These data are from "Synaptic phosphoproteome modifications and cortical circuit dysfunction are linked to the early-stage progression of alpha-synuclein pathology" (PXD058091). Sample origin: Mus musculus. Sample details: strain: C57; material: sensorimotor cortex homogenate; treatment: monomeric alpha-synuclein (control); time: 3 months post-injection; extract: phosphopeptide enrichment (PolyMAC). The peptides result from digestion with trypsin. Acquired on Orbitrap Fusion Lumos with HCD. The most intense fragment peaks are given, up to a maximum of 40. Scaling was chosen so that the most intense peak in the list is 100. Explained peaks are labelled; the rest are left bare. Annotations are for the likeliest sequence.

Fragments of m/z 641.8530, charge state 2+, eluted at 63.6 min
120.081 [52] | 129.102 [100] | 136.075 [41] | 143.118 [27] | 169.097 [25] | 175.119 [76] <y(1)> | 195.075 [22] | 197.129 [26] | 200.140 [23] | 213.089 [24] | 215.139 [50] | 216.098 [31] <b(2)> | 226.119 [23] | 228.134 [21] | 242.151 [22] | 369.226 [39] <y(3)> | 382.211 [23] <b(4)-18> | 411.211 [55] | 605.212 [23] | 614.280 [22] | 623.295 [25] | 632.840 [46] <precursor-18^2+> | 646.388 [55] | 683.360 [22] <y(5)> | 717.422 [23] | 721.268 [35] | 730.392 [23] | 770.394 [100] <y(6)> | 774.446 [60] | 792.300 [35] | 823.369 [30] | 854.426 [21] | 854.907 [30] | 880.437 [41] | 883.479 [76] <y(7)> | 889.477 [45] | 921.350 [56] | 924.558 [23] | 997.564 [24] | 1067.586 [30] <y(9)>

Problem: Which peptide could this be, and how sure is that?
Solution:
* QSALISWQPPR 0.99

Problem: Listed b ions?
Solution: b2.